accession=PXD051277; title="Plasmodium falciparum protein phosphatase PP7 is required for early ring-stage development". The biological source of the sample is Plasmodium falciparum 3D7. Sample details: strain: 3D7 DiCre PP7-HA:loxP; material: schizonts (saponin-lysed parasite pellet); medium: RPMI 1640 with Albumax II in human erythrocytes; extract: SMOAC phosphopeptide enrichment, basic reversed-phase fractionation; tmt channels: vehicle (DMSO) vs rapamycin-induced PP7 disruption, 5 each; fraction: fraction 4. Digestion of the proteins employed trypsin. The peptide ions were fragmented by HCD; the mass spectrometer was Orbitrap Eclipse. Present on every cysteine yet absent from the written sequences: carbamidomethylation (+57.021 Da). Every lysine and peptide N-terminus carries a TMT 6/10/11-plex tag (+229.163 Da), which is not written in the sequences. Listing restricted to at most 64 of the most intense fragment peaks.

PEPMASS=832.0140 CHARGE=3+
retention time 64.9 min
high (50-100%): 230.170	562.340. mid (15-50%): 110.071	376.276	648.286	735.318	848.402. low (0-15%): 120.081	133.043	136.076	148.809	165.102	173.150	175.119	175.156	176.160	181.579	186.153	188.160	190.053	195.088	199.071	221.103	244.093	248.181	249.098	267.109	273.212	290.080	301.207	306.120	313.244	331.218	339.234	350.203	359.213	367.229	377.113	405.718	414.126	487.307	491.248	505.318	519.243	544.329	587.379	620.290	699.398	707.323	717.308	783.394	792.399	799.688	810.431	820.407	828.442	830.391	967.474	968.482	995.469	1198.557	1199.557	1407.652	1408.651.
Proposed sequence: ECESIFCDS(+79.97)NDEHGEK
Est. probability: 99%
Other possibilities: none found
Modifications: phosphorylation on S9 | Theoretical neutral mass: 2493.0231 Da | Error: -1.2 ppm | Bonds covered: 11 of 15 | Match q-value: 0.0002 | Species: Plasmodium falciparum | Neutral mass: 2493.020 Da | Residues whose order the peaks leave open: C7-D11
Fragment matches: {"whole tag": 230.170, "y3": 562.340, "imm H": 110.071, "b4": 735.318, "y1": 376.276, "b5": 848.402, "b3": 648.286, "b1": 359.213, "imm F": 120.081, "y2": 505.318, "y4²⁺": 350.203, "y4": 699.398, "a5": 820.407, "b6": 995.469, "a4": 707.323, "b4-H2O": 717.308, "a3": 620.290, "a1": 331.218, "b2": 519.243, "int. EH-H2O": 249.098, "b5-H2O": 830.391, "int. EH": 267.109, "imm C(cam)": 133.043, "a2": 491.248, "y5-H2O": 810.431, "int. CES": 377.113, "y5": 828.442, "a6 isotope": 968.482, "int. CE": 290.080, "int. HG": 195.088, "y3-H2O": 544.329, "a6": 967.474, "y2-H2O": 487.307, "y5-H2O²⁺": 405.718}